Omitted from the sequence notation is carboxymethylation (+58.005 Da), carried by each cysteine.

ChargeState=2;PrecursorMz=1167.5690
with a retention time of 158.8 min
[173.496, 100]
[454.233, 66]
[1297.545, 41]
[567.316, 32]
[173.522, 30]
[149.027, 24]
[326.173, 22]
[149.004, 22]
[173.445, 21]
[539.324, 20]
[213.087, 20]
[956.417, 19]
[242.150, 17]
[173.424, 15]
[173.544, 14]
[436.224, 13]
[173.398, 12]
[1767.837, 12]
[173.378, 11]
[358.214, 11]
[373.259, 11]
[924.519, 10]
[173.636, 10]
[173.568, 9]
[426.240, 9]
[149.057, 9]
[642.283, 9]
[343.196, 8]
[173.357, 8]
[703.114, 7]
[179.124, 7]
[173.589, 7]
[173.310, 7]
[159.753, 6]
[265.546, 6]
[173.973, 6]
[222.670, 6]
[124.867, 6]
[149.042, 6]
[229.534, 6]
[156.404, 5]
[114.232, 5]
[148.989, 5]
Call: PDLQLPFLLPEDGYSCDVVR
Reliability: fairly confident
PTMs: only the fixed ones
Formula: C105H160N24O34S
Monoisotopic mass: 2333.1249 Da
Precursor mass error: -0.6 ppm
Share of listed intensity explained: 41%
Bonds covered: 8 of 19
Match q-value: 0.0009
Peptide ends: one end was not made by the enzyme
Fragment annotation: {"454.233": "b4", "1297.545": "y11", "567.316": "b5", "326.173": "b3", "539.324": "a5", "213.087": "b2", "956.417": "y8", "436.224": "b4-H2O", "1767.837": "y15", "358.214": "internal-LPF", "373.259": "y3", "924.519": "b8", "426.240": "a4"}

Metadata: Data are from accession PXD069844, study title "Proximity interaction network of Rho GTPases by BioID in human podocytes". Species of origin: Homo sapiens. Conditions of this sample: material: immortalized podocytes, streptavidin pulldown; treatment: BioID bait Rac1; genotype: wild type. Digestion protease: trypsin. Instrument used: Orbitrap Fusion.